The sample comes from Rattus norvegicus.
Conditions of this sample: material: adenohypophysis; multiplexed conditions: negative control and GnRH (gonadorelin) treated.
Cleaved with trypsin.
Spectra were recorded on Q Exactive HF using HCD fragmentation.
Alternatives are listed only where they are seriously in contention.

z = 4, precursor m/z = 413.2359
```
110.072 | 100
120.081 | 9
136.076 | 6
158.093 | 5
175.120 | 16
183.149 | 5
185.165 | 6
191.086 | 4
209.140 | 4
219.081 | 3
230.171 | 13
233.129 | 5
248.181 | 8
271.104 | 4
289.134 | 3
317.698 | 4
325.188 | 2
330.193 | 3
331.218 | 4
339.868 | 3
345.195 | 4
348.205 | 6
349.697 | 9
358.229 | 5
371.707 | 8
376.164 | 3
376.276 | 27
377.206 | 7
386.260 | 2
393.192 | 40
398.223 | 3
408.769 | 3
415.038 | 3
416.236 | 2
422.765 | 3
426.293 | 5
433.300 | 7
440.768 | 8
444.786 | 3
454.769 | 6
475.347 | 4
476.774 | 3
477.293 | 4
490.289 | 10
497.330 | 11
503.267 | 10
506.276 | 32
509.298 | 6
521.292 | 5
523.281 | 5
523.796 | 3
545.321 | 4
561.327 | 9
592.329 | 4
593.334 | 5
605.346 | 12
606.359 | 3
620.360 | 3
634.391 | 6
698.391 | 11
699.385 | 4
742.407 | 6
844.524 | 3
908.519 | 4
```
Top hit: (tmt)-M(ox)LAHPLHVISMR
How sure: very high
Elemental formula: C70[13C]4H125N20[15N]O17S2
Precursor error: +2.2 ppm
Backbone bonds with an ion: 10 of 11
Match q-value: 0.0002
Species: Rattus norvegicus
Order not fixed by the main ion series: S10-M11
Peaks accounted for: 110.07 imm. H, 393.19 y3, 506.28 y4, 175.12 y1, 230.17 tag ion, 605.35 y5, 497.33 b3-CH4SO, 698.39 b4, 490.29 b2, 349.70 b4++, 561.33 b3, 371.71 y6++, 377.21 b1, 454.77 b6++, 634.39 b4-CH4SO, 348.21 HPL internal, 742.41 y6, 158.09 y1-NH3, 426.29 b2-CH4SO, 908.52 b6, 191.09 SM-CO internal, 289.13 y2-NH3, 620.36 b9-H2O++, 844.52 b6-CH4SO, 219.08 SM internal, 376.16 y3-NH3, 476.77 y8++, 398.22 b5++